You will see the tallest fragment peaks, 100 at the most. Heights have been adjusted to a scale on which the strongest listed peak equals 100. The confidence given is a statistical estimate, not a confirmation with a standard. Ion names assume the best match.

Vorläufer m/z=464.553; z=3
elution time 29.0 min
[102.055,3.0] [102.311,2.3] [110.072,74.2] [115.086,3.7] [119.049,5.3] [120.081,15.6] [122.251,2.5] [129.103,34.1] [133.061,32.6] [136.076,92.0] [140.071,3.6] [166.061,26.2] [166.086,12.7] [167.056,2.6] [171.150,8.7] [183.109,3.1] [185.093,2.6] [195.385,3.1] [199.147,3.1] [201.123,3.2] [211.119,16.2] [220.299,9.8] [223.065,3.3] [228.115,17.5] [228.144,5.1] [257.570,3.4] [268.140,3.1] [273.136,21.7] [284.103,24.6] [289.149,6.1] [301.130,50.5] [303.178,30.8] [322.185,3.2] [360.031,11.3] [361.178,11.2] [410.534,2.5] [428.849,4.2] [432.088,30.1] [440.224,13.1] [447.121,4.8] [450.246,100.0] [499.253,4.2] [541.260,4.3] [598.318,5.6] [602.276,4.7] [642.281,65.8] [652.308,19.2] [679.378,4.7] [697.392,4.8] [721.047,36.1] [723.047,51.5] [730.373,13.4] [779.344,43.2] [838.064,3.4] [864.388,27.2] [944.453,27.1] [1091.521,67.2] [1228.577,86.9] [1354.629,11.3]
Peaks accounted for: 110.07 [imm(H)], 120.08 [imm(F)], 136.08 [imm(Y)], 166.09 [y1], 228.14 [int AR], 273.14 [a2], 301.13 [b2], 322.19 [y2], 440.22 [int ARPD], 450.25 [y3], 652.31 [y5], 864.39 [y7], 1091.52 [y9], 1228.58 [y10]
Candidate sequences:
1. YHARPDSDQRF (confidence 0.99)
Calculated mass: 1390.6378 Da
Matched intensity: 50%
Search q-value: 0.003
Species: Homo sapiens
Residues whose order the peaks leave open: A3-R4, P5-D6, S7-D8

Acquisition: Sample from Homo sapiens. The sample: extract: MHC class I immunoprecipitated peptides. These are peptides measured without any protease digest. Acquisition was done on orbitrap.